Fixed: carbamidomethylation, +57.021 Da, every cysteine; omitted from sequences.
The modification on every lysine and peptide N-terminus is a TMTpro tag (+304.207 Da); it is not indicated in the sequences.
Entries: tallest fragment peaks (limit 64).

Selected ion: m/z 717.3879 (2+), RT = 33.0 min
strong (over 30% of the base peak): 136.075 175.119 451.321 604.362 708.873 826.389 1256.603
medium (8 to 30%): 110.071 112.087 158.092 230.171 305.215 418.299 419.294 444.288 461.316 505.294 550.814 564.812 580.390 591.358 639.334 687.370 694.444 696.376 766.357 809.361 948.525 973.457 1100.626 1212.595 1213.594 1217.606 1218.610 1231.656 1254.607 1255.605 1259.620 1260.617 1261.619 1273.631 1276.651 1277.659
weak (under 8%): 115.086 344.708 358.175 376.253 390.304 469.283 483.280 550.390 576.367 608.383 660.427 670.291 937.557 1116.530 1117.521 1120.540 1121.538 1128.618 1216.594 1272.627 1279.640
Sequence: RFPPYYMR
Match confidence: 95%
Other candidates: nothing close
Modified residues: only the fixed ones
Chemical formula: C62[13C]7H101N15[15N]2O14S
Share of listed intensity explained: 43%
Bonds covered: 5 of 7
Organism: Homo sapiens
Fragment matches: precursor-NH3²⁺ (708.873), y1 (175.119), imm(Y) (136.075), y6 (826.389), y7 (973.457), b2-NH3 (591.358), b1 (461.316), y6-NH3 (809.361), imm(R-NH3) (112.087), a2 (580.390), a6 (1100.626), y1-NH3 (158.092), tag ion (305.215), b5-NH3 (948.525), b6²⁺ (564.812), b6 (1128.618), b5²⁺ (483.280), b2 (608.383), internal PPY (358.175)

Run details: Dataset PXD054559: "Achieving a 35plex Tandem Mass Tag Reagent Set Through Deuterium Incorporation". Species sampled: Homo sapiens. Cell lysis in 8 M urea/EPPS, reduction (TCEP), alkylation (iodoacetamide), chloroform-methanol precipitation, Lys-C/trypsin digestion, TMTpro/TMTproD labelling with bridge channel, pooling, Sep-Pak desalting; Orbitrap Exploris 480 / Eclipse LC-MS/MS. Conditions of this sample: material: cells. Proteins were subjected to digestion with trypsin. Tandem mass spectra were obtained by HCD.